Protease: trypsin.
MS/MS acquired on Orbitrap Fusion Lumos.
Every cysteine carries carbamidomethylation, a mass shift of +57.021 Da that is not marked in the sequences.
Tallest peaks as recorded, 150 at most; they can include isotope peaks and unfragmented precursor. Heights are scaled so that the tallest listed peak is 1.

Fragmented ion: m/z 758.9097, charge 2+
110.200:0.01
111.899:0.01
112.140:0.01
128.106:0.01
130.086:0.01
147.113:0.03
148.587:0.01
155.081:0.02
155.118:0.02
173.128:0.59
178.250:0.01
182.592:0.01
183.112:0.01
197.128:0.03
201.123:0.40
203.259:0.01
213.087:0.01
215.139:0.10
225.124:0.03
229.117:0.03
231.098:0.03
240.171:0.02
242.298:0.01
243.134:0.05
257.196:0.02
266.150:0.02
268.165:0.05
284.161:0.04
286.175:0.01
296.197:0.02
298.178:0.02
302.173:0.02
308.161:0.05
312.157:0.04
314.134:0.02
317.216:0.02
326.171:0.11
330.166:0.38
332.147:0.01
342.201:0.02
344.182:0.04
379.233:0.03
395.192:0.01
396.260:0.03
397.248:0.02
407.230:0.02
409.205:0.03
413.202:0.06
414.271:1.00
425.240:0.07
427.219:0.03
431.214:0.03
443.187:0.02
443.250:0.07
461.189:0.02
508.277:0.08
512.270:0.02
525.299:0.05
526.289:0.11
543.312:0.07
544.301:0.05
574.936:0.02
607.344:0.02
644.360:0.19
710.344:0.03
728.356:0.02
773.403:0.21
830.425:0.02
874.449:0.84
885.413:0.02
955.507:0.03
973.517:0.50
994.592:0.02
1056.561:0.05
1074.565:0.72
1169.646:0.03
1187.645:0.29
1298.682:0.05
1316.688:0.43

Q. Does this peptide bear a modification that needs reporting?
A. The answer is no.

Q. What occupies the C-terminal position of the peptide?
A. It is lysine (K).

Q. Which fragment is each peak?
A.
* 414.271 = y4
* 874.449 = y8
* 1074.565 = y10
* 173.128 = a2
* 973.517 = y9
* 1316.688 = y12
* 201.123 = b2
* 330.166 = b3
* 1187.645 = y11
* 773.403 = y7
* 644.360 = y6
* 326.171 = int. ELT-H2O
* 526.289 = b5-H2O
* 215.139 = int. LT
* 543.312 = y5
* 443.250 = b4
* 425.240 = b4-H2O
* 1298.682 = y12-H2O
* 525.299 = y5-H2O
* 268.165 = int. PGI
* 1056.561 = y10-H2O
* 243.134 = int. EL
* 544.301 = b5
* 312.157 = b3-H2O
* 344.182 = int. ELT
* 1169.646 = y11-H2O
* 197.128 = int. LT-H2O
* 225.124 = int. EL-H2O
* 229.117 = int. VE
* 396.260 = y4-H2O
* 955.507 = y9-H2O
* 431.214 = int. TVTE
* 231.098 = int. TE
* 147.113 = y1
* 155.081 = int. PG
* 461.189 = int. TETE
* 397.248 = y4-NH3
* 302.173 = a3
* 314.134 = int. TET-H2O
* 317.216 = y3
* 342.201 = int. VEL
* 332.147 = int. TET
* 183.112 = b2-H2O
* 213.087 = int. TE-H2O
* 130.086 = y1-NH3

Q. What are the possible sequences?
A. TVELTVTETEPGIK
Est. probability: 0.99
Runners-up: n/a